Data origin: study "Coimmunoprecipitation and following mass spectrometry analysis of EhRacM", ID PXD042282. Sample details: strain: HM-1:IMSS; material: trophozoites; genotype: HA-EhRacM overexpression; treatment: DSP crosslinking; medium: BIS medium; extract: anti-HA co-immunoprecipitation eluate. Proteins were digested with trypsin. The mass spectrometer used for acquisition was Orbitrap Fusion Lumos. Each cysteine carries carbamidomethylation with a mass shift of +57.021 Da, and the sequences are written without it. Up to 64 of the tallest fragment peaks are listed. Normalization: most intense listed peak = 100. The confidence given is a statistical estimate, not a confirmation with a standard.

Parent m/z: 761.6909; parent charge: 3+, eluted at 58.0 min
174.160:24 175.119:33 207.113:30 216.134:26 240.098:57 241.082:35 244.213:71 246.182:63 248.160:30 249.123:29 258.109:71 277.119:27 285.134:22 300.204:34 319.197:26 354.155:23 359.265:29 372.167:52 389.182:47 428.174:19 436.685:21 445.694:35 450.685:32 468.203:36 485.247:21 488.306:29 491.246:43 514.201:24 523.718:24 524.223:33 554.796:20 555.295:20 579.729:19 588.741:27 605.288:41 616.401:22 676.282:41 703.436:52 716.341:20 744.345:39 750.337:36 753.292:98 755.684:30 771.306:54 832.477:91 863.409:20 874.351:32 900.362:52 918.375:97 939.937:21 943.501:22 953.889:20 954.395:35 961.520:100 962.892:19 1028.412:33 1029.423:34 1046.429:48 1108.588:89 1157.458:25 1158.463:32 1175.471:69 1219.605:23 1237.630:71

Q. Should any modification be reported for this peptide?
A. No modifications to list.

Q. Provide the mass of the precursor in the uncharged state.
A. 2282.051 Da [(m/z − 1.00728) × 3].

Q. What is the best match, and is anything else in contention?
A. EQFHDNFQEFEESKEIVK
Estimated probability: 0.99
Alternative assignments: n/a

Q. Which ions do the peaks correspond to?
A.
m/z 246.182: y(2)+
m/z 359.265: y(3)+
m/z 488.306: y(4)+
m/z 616.401: y(5)+
m/z 703.436: y(6)+
m/z 832.477: y(7)+
m/z 961.520: y(8)+
m/z 1108.588: y(9)+
m/z 554.796: y(9)++
m/z 1237.630: y(10)+
m/z 939.937: y(15)++
m/z 258.109: b(2)+
m/z 771.306: b(6)+
m/z 918.375: b(7)+
m/z 1046.429: b(8)+
m/z 523.718: b(8)++
m/z 1175.471: b(9)+
m/z 962.892: b(15)++
m/z 943.501: y(8)-H2O+
m/z 1219.605: y(10)-H2O+
m/z 240.098: b(2)-H2O+
m/z 241.082: b(2)-NH3+
m/z 524.223: b(4)-H2O+
m/z 753.292: b(6)-H2O+
m/z 900.362: b(7)-H2O+
m/z 450.685: b(7)-H2O++
m/z 1028.412: b(8)-H2O+
m/z 1157.458: b(9)-H2O+
m/z 1158.463: b(9)-NH3+
m/z 579.729: b(9)-NH3++
m/z 953.889: b(15)-H2O++
m/z 954.395: b(15)-NH3++
m/z 755.684: parent-H2O+++
m/z 216.134: int(SK)
m/z 249.123: int(EF-CO)
m/z 277.119: int(EF)
m/z 285.134: int(FH)
m/z 514.201: int(FHDN)
m/z 555.295: y(9)++ iso1
m/z 1029.423: b(8)-H2O+ iso1

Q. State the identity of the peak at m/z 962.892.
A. Identity of m/z 962.892: b(15)++ - the first 15 residues (EQFHDNFQEFEESKE), charge 2+.

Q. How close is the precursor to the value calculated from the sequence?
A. Since the calculated m/z is 761.6903, the error works out to +0.8 ppm.